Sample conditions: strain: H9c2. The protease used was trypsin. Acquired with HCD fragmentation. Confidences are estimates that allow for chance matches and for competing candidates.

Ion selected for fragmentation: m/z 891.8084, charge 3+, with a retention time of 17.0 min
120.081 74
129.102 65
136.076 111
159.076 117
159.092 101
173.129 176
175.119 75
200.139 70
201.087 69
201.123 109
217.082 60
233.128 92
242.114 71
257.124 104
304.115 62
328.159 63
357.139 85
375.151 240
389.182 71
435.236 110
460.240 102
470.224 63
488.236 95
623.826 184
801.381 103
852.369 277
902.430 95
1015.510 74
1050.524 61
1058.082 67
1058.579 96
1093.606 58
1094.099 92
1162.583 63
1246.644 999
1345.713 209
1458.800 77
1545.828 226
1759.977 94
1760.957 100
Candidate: ASTDIAGQAVTISLVPVEEQTKPYR
Certainty: very high, 99%
Molecular formula: C117H193N31O40 | Calculated mass: 2672.4021 Da | Matched intensity: 75% | Cleavages seen: 13 of 24 | Order taken from the database: A1-S2, T3-D4, G7-V10, P16-V17, E18-K22, P23-Y24
Explained peaks: imm. Y (136.076), b2 (159.076), internal VT-CO (173.129), y1 (175.119), internal VT (201.123), internal TD (217.082), b3-H2O (242.114), internal AGQ (257.124), internal STD (304.115), b4-H2O (357.139), b4 (375.151), y3 (435.236), a5 (460.240), b5-H2O (470.224), b5 (488.236), y10(2+) (623.826), b11 (1015.510), y8 (1050.524), y19(2+) (1058.082), y19(2+)+i (1058.579), y20(2+) (1093.606), y20(2+)+i (1094.099), y10 (1246.644), y11 (1345.713), y12 (1458.800), y13 (1545.828), y15 (1759.977)